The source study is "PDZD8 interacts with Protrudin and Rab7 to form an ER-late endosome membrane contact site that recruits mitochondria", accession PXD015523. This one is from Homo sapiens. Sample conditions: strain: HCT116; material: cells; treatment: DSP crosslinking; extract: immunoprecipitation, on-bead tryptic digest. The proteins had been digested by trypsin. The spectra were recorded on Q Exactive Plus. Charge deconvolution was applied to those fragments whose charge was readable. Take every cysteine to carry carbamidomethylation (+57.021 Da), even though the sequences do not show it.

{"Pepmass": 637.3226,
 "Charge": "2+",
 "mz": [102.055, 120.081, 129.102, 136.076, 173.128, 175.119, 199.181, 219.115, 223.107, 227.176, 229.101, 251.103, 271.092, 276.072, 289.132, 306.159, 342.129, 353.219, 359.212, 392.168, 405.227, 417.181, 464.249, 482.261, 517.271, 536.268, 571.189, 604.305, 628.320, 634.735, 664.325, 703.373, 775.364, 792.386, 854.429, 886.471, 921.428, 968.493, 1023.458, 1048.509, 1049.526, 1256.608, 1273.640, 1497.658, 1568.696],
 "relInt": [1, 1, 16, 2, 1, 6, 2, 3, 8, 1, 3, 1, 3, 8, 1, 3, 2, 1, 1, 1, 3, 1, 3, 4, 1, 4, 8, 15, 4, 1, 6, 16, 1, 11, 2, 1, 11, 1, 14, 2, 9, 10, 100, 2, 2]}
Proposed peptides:
* [Gln->pyro-Glu]-QLKEQQMVMR, probability 0.99
PTMs: cyclisation to pyroglutamate on the N-terminus; Calculated monoisotopic mass: 1272.6319 Da; Precursor error: -1.0 ppm; Backbone bonds with an ion: 8 of 9; Observed mass: 1272.631 Da; Residues whose order the peaks leave open: Q1-L2
Assigned peaks: E immonium at 102.055, y1 at 175.119, y2-NH3 at 289.132, y2 at 306.159, b3 at 353.219, y3 at 405.227, b4-H2O at 464.249, b4 at 482.261, y4 at 536.268, prec-H2O 2+ at 628.320, y5 at 664.325, y6-NH3 at 775.364, y6 at 792.386, y7 at 921.428, b8 at 968.493, y8 at 1049.526, prec at 1273.640